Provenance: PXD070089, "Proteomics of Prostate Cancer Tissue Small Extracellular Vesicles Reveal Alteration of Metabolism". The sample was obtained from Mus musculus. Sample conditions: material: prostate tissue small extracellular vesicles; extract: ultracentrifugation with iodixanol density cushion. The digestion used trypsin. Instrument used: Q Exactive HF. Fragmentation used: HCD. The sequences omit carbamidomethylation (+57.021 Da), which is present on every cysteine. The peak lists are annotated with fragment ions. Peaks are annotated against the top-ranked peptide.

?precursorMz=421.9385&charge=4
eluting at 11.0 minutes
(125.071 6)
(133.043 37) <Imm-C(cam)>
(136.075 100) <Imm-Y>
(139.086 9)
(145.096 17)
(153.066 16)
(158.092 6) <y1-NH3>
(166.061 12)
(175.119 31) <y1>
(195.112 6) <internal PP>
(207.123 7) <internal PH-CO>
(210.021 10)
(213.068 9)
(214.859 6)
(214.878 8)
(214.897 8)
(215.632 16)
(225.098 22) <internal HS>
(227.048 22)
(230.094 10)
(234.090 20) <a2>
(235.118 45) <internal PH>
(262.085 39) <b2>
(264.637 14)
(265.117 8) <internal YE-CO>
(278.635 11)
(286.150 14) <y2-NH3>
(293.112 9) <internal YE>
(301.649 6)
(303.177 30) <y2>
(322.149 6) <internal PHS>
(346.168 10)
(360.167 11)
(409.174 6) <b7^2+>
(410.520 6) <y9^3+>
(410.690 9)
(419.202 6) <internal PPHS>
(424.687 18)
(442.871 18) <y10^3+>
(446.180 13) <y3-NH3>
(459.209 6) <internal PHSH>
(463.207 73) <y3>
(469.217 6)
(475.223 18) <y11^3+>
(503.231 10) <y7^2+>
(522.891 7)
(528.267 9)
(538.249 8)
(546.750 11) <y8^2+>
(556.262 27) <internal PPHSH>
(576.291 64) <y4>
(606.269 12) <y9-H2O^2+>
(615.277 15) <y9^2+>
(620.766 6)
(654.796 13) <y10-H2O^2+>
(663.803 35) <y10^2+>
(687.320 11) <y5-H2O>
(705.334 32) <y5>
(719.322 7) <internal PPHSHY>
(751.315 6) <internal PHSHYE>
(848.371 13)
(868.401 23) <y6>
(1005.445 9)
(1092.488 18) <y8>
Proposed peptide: TCPPHSHYELCQR
Match confidence: 99%
Also possible: none found
Modifications: only the fixed ones
Monoisotopic mass: 1683.7246 Da
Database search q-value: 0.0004
From protein: Mucin-2 (Fcgbpl1, E9PVG8)
Specificity: one end was not made by the enzyme